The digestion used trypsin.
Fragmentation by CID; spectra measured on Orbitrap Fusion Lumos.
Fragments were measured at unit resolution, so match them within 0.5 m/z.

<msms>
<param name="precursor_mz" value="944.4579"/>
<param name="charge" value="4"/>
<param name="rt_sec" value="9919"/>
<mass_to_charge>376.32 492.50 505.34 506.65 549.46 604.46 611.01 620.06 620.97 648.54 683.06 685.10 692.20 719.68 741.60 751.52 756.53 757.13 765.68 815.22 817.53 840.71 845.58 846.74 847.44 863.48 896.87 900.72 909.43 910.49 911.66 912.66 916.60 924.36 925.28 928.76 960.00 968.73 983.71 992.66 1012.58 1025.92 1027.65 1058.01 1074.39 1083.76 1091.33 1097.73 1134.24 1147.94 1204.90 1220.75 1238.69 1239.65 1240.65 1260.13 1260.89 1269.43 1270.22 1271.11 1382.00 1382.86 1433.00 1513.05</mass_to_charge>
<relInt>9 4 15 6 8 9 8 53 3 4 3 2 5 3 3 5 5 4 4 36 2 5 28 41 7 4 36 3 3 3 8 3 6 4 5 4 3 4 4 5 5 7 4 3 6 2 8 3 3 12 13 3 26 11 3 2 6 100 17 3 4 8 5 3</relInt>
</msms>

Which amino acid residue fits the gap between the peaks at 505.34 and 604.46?
The two peaks differ by 99.12; this matches valine (V), residue mass 99.07.

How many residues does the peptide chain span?
The peptide is 29 residues long.

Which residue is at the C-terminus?
It is lysine (K).

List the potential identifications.
[+229.1629]-LTVHGFVNPTSFVYGSNDENEPETC[+57.0215]M[+15.9949]VEK[+229.1629]
Certainty: near certain

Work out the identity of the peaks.
376.32,y1
492.50,b7^2
505.34,y2
549.46,b8^2
604.46,y3
620.06,y8^2
648.54,b10^2
751.52,y4
815.22,b13^2
863.48,y12^2
896.87,b14^2
925.28,b15^2
968.73,b16^2
983.71,b7
992.66,y15^2
1012.58,y6
1097.73,b8
1147.94,b19^2
1204.90,b20^2
1220.75,y8-H2O
1238.69,y8
1239.65,y8 iso1
1269.43,b21^2
1382.86,b11
1433.00,b24^2

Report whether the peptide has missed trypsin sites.
Missed cleavages: none.

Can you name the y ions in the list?
y1, y2, y3, y4, y6, y8, y12 and y15.